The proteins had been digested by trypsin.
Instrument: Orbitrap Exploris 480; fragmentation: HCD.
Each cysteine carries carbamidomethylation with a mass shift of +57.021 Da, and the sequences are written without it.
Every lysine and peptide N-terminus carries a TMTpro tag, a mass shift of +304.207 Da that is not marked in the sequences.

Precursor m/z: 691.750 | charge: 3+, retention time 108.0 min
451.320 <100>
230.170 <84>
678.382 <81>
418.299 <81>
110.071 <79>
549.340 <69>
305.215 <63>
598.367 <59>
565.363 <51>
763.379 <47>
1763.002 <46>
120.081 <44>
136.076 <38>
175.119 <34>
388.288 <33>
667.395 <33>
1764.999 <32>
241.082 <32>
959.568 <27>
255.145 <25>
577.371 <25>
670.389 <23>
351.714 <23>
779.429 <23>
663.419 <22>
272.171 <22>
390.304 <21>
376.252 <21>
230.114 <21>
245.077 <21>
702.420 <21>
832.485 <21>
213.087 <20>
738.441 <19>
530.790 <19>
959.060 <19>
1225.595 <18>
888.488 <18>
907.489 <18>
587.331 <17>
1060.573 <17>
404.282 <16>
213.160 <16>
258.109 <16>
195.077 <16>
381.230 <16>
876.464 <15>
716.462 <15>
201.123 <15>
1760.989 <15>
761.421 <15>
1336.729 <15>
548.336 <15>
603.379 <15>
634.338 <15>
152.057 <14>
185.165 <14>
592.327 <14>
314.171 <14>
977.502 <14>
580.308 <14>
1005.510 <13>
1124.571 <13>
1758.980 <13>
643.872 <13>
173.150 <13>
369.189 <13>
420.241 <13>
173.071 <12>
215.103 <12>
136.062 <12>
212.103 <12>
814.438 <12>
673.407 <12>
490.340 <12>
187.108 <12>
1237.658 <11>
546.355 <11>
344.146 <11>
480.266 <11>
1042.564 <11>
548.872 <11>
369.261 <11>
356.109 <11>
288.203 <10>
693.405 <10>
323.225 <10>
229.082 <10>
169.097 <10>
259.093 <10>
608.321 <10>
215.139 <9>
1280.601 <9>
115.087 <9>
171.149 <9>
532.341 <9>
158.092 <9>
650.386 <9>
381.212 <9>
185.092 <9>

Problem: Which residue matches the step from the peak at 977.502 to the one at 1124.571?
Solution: The peaks are 147.069 apart, matching phenylalanine (F) with residue mass 147.068.

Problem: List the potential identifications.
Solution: KVLFYTDLVNPR
How sure: almost certain, 99%
Lower-ranked matches: -

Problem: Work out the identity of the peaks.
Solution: imm F at 120.081, imm Y at 136.076, y1-NH3 at 158.092, y1 at 175.119, y2-NH3 at 255.145, y2 at 272.171, intact tag at 305.215, y3-NH3 at 369.189, b1²⁺ at 369.261, b4²⁺ at 548.872, y5 at 598.367, b7²⁺ at 738.441, y7 at 814.438, y8 at 977.502, y9 at 1124.571, y10 at 1237.658, y11 at 1336.729
Probably co-isolated: LMETQEEDVVLLTAGEHNK, 4+, precursor 691.87. Ions: y1 at 451.320, b2 at 549.340, y2 at 565.363, b3 at 678.382, y3 at 702.420, b4 at 779.429, y5 at 888.488, b5 at 907.489, y7 at 1060.573, b8 at 1280.601